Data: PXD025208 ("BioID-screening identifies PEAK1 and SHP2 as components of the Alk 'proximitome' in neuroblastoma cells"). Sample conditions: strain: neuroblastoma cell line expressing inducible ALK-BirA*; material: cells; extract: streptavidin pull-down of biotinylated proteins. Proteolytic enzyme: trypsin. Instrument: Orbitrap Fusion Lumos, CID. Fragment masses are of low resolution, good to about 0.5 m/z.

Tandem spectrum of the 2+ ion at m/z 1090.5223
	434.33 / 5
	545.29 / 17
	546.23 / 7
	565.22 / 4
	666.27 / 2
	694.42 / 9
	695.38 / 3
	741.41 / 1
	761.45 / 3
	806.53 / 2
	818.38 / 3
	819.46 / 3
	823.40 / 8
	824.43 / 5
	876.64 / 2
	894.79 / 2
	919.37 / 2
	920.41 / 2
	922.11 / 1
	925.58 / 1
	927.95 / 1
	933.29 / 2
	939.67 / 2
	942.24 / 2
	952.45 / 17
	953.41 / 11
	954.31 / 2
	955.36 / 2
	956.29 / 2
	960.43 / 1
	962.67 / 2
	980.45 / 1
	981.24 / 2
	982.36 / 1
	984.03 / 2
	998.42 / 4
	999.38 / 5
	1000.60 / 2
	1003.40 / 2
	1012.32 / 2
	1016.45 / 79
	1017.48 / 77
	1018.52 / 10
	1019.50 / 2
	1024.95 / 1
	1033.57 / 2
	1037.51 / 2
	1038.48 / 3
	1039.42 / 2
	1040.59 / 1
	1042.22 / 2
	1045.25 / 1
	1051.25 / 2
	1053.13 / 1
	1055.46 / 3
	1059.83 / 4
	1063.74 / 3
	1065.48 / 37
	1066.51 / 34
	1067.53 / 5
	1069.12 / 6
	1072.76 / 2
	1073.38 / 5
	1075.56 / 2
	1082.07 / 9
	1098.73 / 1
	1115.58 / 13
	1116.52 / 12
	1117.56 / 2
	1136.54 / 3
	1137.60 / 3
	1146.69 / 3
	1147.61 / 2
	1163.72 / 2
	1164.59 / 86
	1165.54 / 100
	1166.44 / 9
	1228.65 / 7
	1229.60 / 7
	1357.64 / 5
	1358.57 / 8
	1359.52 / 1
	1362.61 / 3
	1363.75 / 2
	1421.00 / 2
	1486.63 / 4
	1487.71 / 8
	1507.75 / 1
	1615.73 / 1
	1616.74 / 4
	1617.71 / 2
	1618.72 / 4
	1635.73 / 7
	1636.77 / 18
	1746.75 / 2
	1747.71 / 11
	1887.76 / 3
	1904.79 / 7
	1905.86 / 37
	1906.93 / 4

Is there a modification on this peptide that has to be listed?
Yes, report a TMTpro tag on the N-terminus.

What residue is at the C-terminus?
R (arginine).

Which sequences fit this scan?
(+304.21)-EMEEELVPTGSEPGDTR
Conf.: very high, 99%

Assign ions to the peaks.
434.33 [b1], 545.29 [y5], 546.23 [y5 isotope], 565.22 [b2], 694.42 [b3], 695.38 [b3 isotope], 761.45 [y7], 818.38 [y8], 823.40 [b4], 824.43 [b4 isotope], 919.37 [y9], 952.45 [b5], 953.41 [b5 isotope], 998.42 [y10-H2O], 999.38 [y10-NH3], 1016.45 [y10], 1065.48 [b6], 1115.58 [y11], 1136.54 [a7], 1146.69 [b7-H2O], 1147.61 [b7-H2O isotope], 1164.59 [b7], 1228.65 [y12], 1357.64 [y13], 1362.61 [b9], 1363.75 [b9 isotope], 1486.63 [y14], 1618.72 [b12-NH3], 1635.73 [b12], 1904.79 [b15]

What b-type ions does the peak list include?
b1, b2, b3, b4, b5, b6, b7, b9, b12 and b15.

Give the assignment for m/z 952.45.
The annotation at m/z 952.45 is b5, which stands for the first 5 residues (EMEEE), charge 1+.

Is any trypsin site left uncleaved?
No site was missed.